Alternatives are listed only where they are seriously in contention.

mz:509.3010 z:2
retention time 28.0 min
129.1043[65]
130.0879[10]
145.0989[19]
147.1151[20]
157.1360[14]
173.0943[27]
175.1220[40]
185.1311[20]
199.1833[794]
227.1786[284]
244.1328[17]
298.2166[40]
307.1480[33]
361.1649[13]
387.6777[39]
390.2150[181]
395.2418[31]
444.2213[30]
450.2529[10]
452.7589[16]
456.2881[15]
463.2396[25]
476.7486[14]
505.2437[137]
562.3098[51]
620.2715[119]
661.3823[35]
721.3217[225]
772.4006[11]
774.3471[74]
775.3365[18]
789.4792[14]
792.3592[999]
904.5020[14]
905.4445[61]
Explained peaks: y1-18 (129.10), y5 (562.31), y6 (661.38), y2 (307.15), y7(2+) (395.24), y4 (463.24), y1 (147.12), y8(2+) (452.76), b4 (456.29), y8 (904.50), y7 (789.48), y1-17 (130.09)
Candidate: IDKVVGVC[+57.0215]K (90%)
Molecular formula: C44H80N12O13S
Calculated monoisotopic mass: 1016.5689 Da
Precursor error: +18.3 ppm
Backbone bonds with an ion: 7 of 8
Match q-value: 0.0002
Stretches of unproven order: G6-V7
Apparently also in the isolation window: LIATDDGSAR (2+), giving y1 (175.12), b2 (227.18), b3 (298.22), y4 (390.22), y5 (505.24), y6 (620.27), y7 (721.32), y8 (792.36), y9 (905.44)

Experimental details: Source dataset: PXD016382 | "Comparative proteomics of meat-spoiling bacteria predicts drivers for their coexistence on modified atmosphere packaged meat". Conditions of this sample: material: bacterial cells; medium: meat simulation medium; time: exponential growth phase. Digestion was done with trypsin. Instrument = Q Exactive HF-X; fragmentation = HCD.